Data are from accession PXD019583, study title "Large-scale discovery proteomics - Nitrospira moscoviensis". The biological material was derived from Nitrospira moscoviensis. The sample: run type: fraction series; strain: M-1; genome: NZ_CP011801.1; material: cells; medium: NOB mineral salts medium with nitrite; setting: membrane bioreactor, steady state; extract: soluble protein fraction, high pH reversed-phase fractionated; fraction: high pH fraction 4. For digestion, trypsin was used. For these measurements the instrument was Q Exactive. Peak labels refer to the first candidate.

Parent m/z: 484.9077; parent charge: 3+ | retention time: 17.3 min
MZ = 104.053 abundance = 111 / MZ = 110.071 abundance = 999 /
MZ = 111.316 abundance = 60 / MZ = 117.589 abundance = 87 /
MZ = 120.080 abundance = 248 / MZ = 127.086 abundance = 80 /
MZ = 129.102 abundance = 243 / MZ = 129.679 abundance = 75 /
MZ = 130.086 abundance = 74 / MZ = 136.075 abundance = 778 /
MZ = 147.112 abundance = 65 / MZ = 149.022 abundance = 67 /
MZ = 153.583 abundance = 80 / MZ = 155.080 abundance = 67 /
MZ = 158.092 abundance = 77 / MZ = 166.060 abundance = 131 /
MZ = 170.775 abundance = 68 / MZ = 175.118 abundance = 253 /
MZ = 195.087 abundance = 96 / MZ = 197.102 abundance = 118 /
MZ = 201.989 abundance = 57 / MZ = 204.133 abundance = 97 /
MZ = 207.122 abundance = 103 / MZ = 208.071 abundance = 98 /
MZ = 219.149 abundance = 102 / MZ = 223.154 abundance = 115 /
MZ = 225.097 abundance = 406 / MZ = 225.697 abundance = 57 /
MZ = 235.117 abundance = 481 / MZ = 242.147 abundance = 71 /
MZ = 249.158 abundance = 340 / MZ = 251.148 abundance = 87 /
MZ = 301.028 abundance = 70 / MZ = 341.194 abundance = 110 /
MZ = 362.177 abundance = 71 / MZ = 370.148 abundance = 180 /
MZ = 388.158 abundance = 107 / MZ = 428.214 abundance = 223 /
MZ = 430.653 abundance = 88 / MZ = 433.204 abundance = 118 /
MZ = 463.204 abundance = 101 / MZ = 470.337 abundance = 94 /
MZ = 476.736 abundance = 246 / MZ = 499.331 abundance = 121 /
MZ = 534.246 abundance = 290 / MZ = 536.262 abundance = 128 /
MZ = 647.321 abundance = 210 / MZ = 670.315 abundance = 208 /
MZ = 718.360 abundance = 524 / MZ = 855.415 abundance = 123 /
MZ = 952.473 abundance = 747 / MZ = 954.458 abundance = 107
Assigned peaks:
mz,ion
175.118,y1 +R
463.204,y3 +QC[Carbamidomethyl]
534.246,y4 +A
647.321,y5 +I
718.360,y6 +A
855.415,y7 +H
428.214,y7(2+)
952.473,y8 +P
476.736,y8(2+)
670.315,y11(2+) +YSH
158.092,y1-17
249.158,a2
197.102,int SH-28
207.122,int HP-28
225.097,int SH
235.117,int HP
370.148,int YSH-18
388.158,int YSH
110.071,imm H
136.075,imm Y
Top candidate: IYSHPHAIAQC[Carbamidomethyl]R
How sure: almost certain
Mods: carbamidomethylation on C11
Formula: C63H97N21O17S
Calculated mass: 1451.7092 Da
Precursor mass error: -5.5 ppm
Intensity explained: 67%
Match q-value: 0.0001
Protein match: Bifunctional chorismate mutase/prephenate dehydratase (pheA, A0A0K2G777)
Taxon: Nitrospira moscoviensis